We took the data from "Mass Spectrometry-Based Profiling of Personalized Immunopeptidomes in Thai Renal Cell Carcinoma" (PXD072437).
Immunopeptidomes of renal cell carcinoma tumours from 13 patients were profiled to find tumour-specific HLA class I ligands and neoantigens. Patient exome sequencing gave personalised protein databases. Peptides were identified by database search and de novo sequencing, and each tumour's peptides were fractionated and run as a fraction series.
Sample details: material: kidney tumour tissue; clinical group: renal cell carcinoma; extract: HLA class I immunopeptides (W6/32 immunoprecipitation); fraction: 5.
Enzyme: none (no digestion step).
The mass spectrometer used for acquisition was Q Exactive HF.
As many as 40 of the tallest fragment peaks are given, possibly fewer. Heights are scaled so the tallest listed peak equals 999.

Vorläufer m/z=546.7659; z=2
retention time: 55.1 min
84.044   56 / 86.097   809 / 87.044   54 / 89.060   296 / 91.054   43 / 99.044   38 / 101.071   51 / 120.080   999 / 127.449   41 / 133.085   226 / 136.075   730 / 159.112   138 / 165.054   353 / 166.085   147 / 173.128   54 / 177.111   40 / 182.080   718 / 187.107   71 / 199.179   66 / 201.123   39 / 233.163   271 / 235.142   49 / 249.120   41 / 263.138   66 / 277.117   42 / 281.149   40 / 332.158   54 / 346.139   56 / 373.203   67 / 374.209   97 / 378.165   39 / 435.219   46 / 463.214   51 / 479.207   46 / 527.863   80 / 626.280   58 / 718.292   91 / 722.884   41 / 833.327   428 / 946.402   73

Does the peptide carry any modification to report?
None.

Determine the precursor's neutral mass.
1091.517 Da, obtained as 2 × (m/z − 1.00728).

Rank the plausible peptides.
{"YVDTFVSVY": "99%"}

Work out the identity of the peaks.
182.08 -> y1 +Y, 281.15 -> y2 +V, 263.14 -> b2 +YV, 378.17 -> b3 +D, 479.21 -> b4 +T, 626.28 -> b5 +F, 235.14 -> a2, 159.11 -> int. VS-CO, 187.11 -> int. VS, 249.12 -> int. TF, 435.22 -> int. TFVS, 463.21 -> int. VDTF, 120.08 -> imm. F, 136.08 -> imm. Y

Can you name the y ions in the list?
y1 and y2.